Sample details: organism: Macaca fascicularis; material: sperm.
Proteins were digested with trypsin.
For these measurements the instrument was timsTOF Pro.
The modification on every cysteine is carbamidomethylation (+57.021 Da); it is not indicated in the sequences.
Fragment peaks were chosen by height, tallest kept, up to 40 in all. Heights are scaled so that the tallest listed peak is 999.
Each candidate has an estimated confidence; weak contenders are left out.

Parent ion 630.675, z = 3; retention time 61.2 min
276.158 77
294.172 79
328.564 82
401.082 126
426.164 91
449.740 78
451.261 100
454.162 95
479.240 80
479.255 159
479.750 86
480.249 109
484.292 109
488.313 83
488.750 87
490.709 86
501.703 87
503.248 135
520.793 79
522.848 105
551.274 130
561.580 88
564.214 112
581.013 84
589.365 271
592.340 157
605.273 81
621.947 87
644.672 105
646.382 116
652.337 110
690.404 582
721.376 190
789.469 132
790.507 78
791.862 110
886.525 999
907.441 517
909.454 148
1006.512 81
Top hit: DLHLLEEGPPVTTVLTR [secure, 99%]
Modifications: none | Cleavages seen: 11 of 16 | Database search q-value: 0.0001 | Cleavage: one end was not made by the enzyme
Annotated peaks: 276.158: y2, 451.261: a4, 479.255: b4, 488.313: y4, 520.793: y10++, 551.274: b10++, 589.365: y5, 592.340: b5, 690.404: y6, 721.376: b6, 789.469: y7, 886.525: y8, 907.441: b8